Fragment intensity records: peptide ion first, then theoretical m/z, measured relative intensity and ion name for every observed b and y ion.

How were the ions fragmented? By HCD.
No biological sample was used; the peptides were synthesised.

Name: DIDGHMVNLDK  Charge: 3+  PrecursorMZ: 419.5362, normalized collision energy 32
1. 147.113:42 (y1)
2. 229.118:15 (b2)
3. 262.140:24 (y2)
4. 344.145:1 (b3)
5. 375.224:10 (y3)
6. 401.167:4 (b4)
7. 428.721:39 (y7(2+))
8. 457.232:12 (y8(2+))
9. 489.267:17 (y4)
10. 514.745:100 (y9(2+))
11. 538.226:1 (b5)
12. 571.287:3 (y10(2+))
13. 588.335:19 (y5)
14. 719.376:35 (y6)
15. 882.377:7 (b8)
16. 913.456:1 (y8)
17. 1028.483:1 (y9)

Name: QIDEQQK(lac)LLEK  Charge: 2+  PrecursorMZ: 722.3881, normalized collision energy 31
1. 147.113:87 (y1)
2. 242.150:36 (b2)
3. 276.155:72 (y2)
4. 389.239:62 (y3)
5. 479.782:6 (y7(2+))
6. 486.219:27 (b4)
7. 502.324:37 (y4)
8. 614.278:11 (b5)
9. 702.440:33 (y5)
10. 742.337:9 (b6)
11. 830.498:44 (y6)
12. 942.453:7 (b7)
13. 958.557:28 (y7)
14. 1055.537:10 (b8)
15. 1087.599:19 (y8)
16. 1202.626:100 (y9)
17. 1315.710:7 (y10)

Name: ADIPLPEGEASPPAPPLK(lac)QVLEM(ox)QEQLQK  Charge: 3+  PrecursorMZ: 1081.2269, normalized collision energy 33
1. 147.113:39 (y1)
2. 275.171:13 (y2)
3. 300.155:16 (b3)
4. 388.255:13 (y3)
5. 397.208:24 (b4)
6. 510.292:48 (b5)
7. 773.415:11 (y6)
8. 793.409:18 (b8)
9. 1080.521:19 (b11)
10. 1081.580:34 (y18(2+))
11. 1345.663:29 (b14)
12. 1585.818:100 (y28(2+))

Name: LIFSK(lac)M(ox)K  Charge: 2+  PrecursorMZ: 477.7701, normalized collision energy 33
1. 147.113:6 (y1)
2. 227.175:30 (b2)
3. 294.148:26 (y2)
4. 364.686:5 (y5(2+))
5. 494.264:16 (y3)
6. 581.296:37 (y4)
7. 728.365:100 (y5)
8. 841.449:10 (y6)

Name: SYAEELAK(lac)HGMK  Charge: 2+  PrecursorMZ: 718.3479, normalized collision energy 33
1. 147.113:76 (y1)
2. 251.103:100 (b2)
3. 278.153:13 (y2)
4. 322.140:40 (b3)
5. 335.175:29 (y3)
6. 451.182:10 (b4)
7. 472.234:51 (y4)
8. 672.350:25 (y5)
9. 743.387:38 (y6)
10. 856.471:23 (y7)
11. 985.514:30 (y8)
12. 1185.593:18 (y10)

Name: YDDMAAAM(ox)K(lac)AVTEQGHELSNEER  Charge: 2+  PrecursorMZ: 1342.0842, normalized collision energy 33
1. 175.119:30 (y1)
2. 279.098:13 (b2)
3. 304.162:34 (y2)
4. 394.124:82 (b3)
5. 433.204:10 (y3)
6. 547.247:22 (y4)
7. 596.202:15 (b5)
8. 634.279:51 (y5)
9. 667.239:13 (b6)
10. 714.821:5 (y12(2+))
11. 738.276:16 (b7)
12. 747.363:47 (y6)
13. 799.874:6 (y14(2+))
14. 876.406:29 (y7)
15. 885.312:7 (b8)
16. 899.932:5 (y15(2+))
17. 1013.465:35 (y8)
18. 1070.486:61 (y9)
19. 1198.545:41 (y10)
20. 1327.587:32 (y11)
21. 1428.635:100 (y12)
22. 1527.703:52 (y13)
23. 1598.740:63 (y14)
24. 1798.857:26 (y15)
25. 1945.892:4 (y16)

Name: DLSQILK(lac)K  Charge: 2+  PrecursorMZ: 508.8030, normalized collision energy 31
1. 147.113:37 (y1)
2. 229.118:65 (b2)
3. 316.150:7 (b3)
4. 347.229:58 (y2)
5. 351.231:1 (y5(2+))
6. 394.747:1 (y6(2+))
7. 444.209:7 (b4)
8. 451.289:1 (y7(2+))
9. 460.313:60 (y3)
10. 557.293:7 (b5)
11. 573.397:54 (y4)
12. 670.377:1 (b6)
13. 701.456:13 (y5)
14. 788.488:100 (y6)
15. 870.493:2 (b7)

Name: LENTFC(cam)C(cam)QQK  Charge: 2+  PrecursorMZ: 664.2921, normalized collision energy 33
1. 147.113:21 (y1)
2. 243.134:66 (b2)
3. 275.171:13 (y2)
4. 357.177:14 (b3)
5. 403.230:11 (y3)
6. 435.683:5 (y6(2+))
7. 458.225:5 (b4)
8. 563.261:41 (y4)
9. 723.291:100 (y5)
10. 870.360:77 (y6)
11. 971.407:44 (y7)
12. 1085.450:79 (y8)
13. 1214.493:11 (y9)

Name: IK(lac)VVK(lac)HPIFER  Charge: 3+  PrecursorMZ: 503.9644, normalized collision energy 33
1. 175.119:15 (y1)
2. 304.162:2 (y2)
3. 314.207:17 (b2)
4. 331.187:11 (y5(2+))
5. 399.716:14 (y6(2+))
6. 413.276:7 (b3)
7. 425.263:1 (b6(2+))
8. 451.230:15 (y3)
9. 499.775:15 (y7(2+))
10. 512.344:3 (b4)
11. 549.309:13 (y8(2+))
12. 564.314:11 (y4)
13. 598.843:19 (y9(2+))
14. 661.367:100 (y5)
15. 698.901:19 (y10(2+))
16. 712.460:2 (b5)
17. 798.426:37 (y6)
18. 849.519:1 (b6)
19. 946.572:1 (b7)
20. 998.542:22 (y7)
21. 1097.610:13 (y8)
22. 1196.679:2 (y9)

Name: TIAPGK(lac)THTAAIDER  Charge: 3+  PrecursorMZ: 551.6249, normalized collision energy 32
1. 175.119:81 (y1)
2. 215.139:79 (b2)
3. 286.176:16 (b3)
4. 304.162:100 (y2)
5. 383.229:5 (b4)
6. 419.188:5 (y3)
7. 603.310:13 (y5)
8. 607.312:16 (y10(2+))
9. 635.823:30 (y11(2+))
10. 674.347:5 (y6)
11. 684.349:43 (y12(2+))
12. 719.868:67 (y13(2+))
13. 775.394:15 (y7)
14. 776.410:10 (y14(2+))
15. 912.453:8 (y8)
16. 1013.501:16 (y9)

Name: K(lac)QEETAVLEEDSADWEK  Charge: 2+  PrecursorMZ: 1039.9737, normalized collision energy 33
1. 147.113:12 (y1)
2. 276.155:16 (y2)
3. 329.182:100 (b2)
4. 458.225:46 (b3)
5. 462.235:45 (y3)
6. 577.262:23 (y4)
7. 587.267:13 (b4)
8. 648.299:15 (y5)
9. 735.331:35 (y6)
10. 759.352:13 (b6)
11. 850.358:22 (y7)
12. 979.400:32 (y8)
13. 1108.443:35 (y9)
14. 1221.527:76 (y10)
15. 1320.595:32 (y11)
16. 1391.633:29 (y12)
17. 1492.680:36 (y13)
18. 1621.723:8 (y14)
19. 1750.765:15 (y15)

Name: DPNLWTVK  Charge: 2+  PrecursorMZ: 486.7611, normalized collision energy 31
1. 147.113:100 (y1)
2. 213.087:11 (b2)
3. 246.181:22 (y2)
4. 327.130:15 (b3)
5. 347.229:68 (y3)
6. 429.248:17 (y7(2+))
7. 440.214:16 (b4)
8. 533.308:28 (y4)
9. 646.392:24 (y5)
10. 727.341:7 (b6)
11. 760.435:35 (y6)

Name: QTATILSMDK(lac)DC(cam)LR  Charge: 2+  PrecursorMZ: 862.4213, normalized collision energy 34
1. 175.119:100 (y1)
2. 230.114:35 (b2)
3. 288.203:9 (y2)
4. 301.151:13 (b3)
5. 402.198:18 (b4)
6. 846.439:8 (b8)